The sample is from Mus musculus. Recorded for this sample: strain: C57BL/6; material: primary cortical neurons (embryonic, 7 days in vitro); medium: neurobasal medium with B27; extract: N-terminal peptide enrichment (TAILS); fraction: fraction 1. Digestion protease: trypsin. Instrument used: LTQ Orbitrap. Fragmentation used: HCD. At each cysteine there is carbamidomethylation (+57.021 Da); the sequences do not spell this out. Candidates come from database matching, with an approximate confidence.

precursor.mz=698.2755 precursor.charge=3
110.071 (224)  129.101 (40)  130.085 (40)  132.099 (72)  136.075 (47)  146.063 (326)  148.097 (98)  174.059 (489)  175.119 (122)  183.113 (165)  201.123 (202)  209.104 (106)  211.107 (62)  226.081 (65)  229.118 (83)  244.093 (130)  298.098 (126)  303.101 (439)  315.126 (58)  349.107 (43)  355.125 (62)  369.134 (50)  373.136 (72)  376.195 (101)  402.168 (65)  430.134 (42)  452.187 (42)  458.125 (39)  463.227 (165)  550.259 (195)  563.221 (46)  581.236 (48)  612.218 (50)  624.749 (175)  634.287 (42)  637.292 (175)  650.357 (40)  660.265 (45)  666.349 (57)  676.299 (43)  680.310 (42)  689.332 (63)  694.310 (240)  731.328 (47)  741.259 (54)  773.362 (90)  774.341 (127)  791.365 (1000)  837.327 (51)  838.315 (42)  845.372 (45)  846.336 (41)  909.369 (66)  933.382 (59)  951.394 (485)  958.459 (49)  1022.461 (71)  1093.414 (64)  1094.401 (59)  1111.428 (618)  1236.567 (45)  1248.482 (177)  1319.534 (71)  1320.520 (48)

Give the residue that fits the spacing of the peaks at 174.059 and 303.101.
Delta = 129.042; match: glutamate (E) (residue mass 129.043).

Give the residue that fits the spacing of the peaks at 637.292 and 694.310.
They sit 57.018 apart, and that matches glycine (G) (residue mass 57.021).

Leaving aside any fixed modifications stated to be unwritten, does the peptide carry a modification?
Yes, it carries acetylation on the N-terminus.

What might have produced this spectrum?
(+42.01)-MEVENEAHCCPGSSSGGSR
Confidence in the match: near certain, 99%

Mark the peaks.
110.071 H immonium, 146.063 a1, 174.059 b1, 175.119 y1, 201.123 EV-CO internal, 209.104 AH internal, 211.107 EV-H2O internal, 226.081 EN-H2O internal, 229.118 EV internal, 244.093 EN internal, 298.098 HC internal, 303.101 b2, 355.125 ENE-H2O internal, 369.134 AHC internal, 373.136 ENE internal, 376.195 y4, 402.168 b3, 452.187 NEAH internal, 458.125 HCC internal, 463.227 y5, 550.259 y6, 624.749 y12^2, 637.292 y7, 660.265 y13^2, 676.299 y8-H2O, 694.310 y8, 773.362 y9-H2O, 774.341 y9-NH3, 791.365 y9, 837.327 y16-H2O^2, 846.336 y16^2, 933.382 y10-H2O, 951.394 y10, 1093.414 y11-H2O, 1094.401 y11-NH3, 1111.428 y11, 1248.482 y12, 1319.534 y13

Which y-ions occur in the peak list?
y1, y4, y5, y6, y7, y8, y9, y10, y11, y12, y13 and y16.

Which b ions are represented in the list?
b1, b2 and b3.

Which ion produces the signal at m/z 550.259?
The m/z 550.259 peak is y6, meaning the last 6 residues (SSGGSR), charge 1+.